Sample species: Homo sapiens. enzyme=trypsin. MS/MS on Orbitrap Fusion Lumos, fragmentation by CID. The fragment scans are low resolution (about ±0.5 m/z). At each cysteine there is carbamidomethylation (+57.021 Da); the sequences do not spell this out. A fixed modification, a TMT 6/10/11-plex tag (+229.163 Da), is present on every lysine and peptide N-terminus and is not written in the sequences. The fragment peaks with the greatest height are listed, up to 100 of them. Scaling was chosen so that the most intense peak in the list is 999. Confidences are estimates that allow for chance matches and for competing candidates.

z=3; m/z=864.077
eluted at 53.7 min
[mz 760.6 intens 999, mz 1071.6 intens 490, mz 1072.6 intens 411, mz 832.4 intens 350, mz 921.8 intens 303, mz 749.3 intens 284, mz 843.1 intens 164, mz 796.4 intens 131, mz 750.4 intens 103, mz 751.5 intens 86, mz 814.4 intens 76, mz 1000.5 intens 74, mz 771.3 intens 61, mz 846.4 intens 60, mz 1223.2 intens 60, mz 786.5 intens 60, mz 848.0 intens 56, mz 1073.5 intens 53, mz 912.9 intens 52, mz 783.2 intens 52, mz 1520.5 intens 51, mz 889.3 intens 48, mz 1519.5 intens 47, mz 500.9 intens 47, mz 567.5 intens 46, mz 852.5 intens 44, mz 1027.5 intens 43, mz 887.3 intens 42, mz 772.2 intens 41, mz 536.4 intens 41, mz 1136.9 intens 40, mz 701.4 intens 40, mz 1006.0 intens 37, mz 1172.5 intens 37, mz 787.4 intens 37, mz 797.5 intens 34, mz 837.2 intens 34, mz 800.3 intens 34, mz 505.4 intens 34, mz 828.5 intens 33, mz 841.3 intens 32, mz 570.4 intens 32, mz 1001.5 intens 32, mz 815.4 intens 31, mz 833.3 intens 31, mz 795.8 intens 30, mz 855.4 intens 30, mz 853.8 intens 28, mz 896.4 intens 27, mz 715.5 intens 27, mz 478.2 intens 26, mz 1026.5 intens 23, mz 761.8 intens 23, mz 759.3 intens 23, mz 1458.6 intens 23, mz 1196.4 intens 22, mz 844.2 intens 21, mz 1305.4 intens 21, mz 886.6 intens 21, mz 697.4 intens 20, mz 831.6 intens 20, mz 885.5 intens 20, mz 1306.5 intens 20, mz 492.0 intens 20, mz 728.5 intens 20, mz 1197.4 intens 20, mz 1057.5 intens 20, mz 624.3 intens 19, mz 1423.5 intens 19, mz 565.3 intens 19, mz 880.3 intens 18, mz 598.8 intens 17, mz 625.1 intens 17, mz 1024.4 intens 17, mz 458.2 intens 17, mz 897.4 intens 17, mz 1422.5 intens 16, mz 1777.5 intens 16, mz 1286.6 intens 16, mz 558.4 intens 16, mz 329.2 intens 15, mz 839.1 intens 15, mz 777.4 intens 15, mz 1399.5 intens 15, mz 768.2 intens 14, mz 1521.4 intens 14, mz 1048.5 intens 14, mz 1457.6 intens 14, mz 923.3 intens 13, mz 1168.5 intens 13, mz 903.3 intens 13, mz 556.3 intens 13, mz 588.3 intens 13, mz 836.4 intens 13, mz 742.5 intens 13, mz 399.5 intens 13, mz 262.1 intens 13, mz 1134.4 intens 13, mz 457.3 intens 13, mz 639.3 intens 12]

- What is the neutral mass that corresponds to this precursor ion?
  Multiplying (m/z − 1.00728) by 3 gives a neutral mass of 2589.209 Da.

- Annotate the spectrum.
  - y14++, 760.6
- b8+, 1071.6
- b8+ 13C, 1072.6
- b15++, 921.8
- y7+, 749.3
- y7+ 13C, 750.4
- b7+, 1000.5
- b5+, 786.5
- b14++, 848.0
- y14+ 13C, 1520.5
- y14+, 1519.5
- b5+ 13C, 787.4
- b3+, 570.4
- b7+ 13C, 1001.5
- y15++, 795.8
- y8+, 896.4
- y4+, 478.2
- y11+, 1196.4
- b6+, 885.5
- y11+ 13C, 1197.4
- y8+ 13C, 897.4

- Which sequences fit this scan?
  VQISEVDAPPEGDQM(ox)PSSTDSR
Confidence in the match: 99%

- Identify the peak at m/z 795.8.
  mz=795.8; ion=y15++; description=the last 15 residues (APPEGDQMPSSTDSR), charge 2+

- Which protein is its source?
  Ras association domain-containing protein 2 (RASSF2, P50749), residues 107 to 128.